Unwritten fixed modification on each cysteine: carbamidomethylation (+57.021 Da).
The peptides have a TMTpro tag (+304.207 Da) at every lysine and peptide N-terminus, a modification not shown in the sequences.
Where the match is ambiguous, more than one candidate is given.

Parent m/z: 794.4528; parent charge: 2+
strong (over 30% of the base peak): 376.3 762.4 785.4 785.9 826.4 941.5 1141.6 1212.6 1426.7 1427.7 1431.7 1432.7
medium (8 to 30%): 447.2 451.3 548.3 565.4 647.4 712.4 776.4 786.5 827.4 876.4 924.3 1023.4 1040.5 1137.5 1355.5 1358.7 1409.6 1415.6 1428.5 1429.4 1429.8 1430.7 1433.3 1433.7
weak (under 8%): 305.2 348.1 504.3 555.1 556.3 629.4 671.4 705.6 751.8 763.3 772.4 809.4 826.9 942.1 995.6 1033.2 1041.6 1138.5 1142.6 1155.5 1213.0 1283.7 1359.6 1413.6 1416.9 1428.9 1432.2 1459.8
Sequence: AATVDNFNK, probability 99%
Elemental formula: C58[13C]14H116N14[15N]4O21
Calculated monoisotopic mass: 1586.8914 Da
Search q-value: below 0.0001
Protein match: Oligopeptide ABC transporter, periplasmic oligopeptide-binding protein OppA (KY5_0067, A0A291Q0Q4)
Location: 205-213
Ion assignments:
a1	348.1
b1	376.3
b2	447.2
y1	451.3
b3	548.3
y2	565.4
b4-H2O	629.4
b4	647.4
y3	712.4
b5	762.4
b5 iso1	763.3
parent-H2O^2	785.9
y4-NH3	809.4
y4	826.4
b6	876.4
y5	941.5
a7	995.6
b7	1023.4
y6	1040.5
y6 iso1	1041.6
b8	1137.5
b8 iso1	1138.5
y7	1141.6
y7 iso1	1142.6
y8	1212.6

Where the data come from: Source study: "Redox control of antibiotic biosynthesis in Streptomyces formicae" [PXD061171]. The biological source of the sample is Streptomyces formicae. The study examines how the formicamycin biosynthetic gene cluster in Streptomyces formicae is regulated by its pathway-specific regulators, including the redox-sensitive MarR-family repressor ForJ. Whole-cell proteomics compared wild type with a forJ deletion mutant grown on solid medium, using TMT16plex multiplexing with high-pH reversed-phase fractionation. Experimental condition: material: whole-cell biomass; medium: SFM agar; time: 5 days growth. The proteins underwent trypsin digestion. Fragment spectra were generated by CID and measured on Orbitrap Eclipse. Fragment m/z values are accurate only to about 0.5.